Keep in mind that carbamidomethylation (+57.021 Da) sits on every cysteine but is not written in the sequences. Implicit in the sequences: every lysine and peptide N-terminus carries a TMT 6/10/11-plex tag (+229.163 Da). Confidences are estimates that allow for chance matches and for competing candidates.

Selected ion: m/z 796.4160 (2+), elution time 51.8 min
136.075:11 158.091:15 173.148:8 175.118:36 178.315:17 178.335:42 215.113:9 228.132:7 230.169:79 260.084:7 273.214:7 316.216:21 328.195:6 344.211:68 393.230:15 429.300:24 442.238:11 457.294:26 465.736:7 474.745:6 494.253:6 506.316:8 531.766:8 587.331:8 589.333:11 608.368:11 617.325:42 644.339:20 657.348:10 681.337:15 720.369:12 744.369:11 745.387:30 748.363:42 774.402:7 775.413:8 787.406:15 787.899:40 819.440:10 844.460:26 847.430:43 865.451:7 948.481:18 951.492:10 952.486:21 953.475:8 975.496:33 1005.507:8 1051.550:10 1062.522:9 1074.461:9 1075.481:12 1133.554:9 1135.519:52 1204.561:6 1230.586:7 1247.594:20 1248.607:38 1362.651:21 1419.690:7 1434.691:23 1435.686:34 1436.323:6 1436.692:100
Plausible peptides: {"NLCMVTGGANLGR": "99%"}
Monoisotopic mass: 1590.8173 Da
Precursor error: +0.1 ppm
Matched intensity: 62%
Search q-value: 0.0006
Protein's organism: Homo sapiens
Observed mass: 1590.817 Da
Marked peaks: 158.091 (y(1)-NH3), 175.118 (y(1)), 215.113 (y(2)-NH3), 228.132 (int(NL)), 230.169 (tag ion), 316.216 (a(1)), 328.195 (y(3)-NH3), 344.211 (b(1)), 429.300 (a(2)), 442.238 (y(4)-NH3), 457.294 (b(2)), 589.333 (a(3)), 617.325 (b(3)), 644.339 (y(7)), 720.369 (a(4)), 745.387 (y(8)), 748.363 (b(4)), 787.406 (precursor-H2O^2+), 787.899 (precursor-NH3^2+), 819.440 (a(5)), 844.460 (y(9)), 847.430 (b(5)), 948.481 (b(6)), 975.496 (y(10)), 1005.507 (b(7)), 1062.522 (b(8)), 1133.554 (b(9)), 1135.519 (y(11)), 1230.586 (b(10)-NH3), 1247.594 (b(10)), 1248.607 (y(12))

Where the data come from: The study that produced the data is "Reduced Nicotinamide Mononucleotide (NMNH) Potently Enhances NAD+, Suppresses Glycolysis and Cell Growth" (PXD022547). The sample was obtained from Homo sapiens. Conditions of this sample: material: cultured cells. The protease here was trypsin. MS instrument: Orbitrap Fusion Lumos | fragmentation: HCD.